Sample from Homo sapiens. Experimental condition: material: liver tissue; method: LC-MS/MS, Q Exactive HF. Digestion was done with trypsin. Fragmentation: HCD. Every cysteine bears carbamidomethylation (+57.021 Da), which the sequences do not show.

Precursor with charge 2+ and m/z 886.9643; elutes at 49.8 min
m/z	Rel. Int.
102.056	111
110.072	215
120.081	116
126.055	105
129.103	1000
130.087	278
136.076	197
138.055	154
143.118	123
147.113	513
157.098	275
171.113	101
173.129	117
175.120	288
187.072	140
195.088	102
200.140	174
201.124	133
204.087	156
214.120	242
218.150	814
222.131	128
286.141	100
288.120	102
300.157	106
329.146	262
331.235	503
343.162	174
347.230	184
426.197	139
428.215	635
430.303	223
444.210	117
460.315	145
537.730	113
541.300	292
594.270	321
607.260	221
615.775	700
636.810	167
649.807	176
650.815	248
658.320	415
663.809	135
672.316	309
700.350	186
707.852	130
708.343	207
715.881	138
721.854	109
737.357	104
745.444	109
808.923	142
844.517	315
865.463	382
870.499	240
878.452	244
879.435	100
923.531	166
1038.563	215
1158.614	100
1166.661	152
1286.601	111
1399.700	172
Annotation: 102.056 = imm E | 110.072 = imm H | 129.103 = a1 | 130.087 = y1-NH3 | 136.076 = imm Y | 147.113 = y1 | 157.098 = b1 | 187.072 = internal-GE | 200.140 = y2-H2O | 201.124 = y2-NH3 | 214.120 = b2 | 218.150 = y2 | 288.120 = internal-GET | 331.235 = y3 | 343.162 = b3 | 426.197 = b4-H2O | 430.303 = y4 | 444.210 = b4 | 607.260 = b10-NH3^2+ | 615.775 = b10^2+ | 663.809 = b11-NH3^2+ | 672.316 = b11^2+ | 715.881 = y12^2+ | 721.854 = b12^2+ | 808.923 = y14^2+ | 878.452 = prec-NH3^2+ | 923.531 = y8 | 1038.563 = y9 | 1166.661 = y10
Candidate: (+43.01)-LGETYKDHENIVIAK - 99%
Modifications: carbamylation on the N-terminus
Theoretical neutral mass: 1771.9105 Da
Precursor mass error: +2.0 ppm
Protein's organism: Homo sapiens
Order not fixed by the main ion series: H8-N10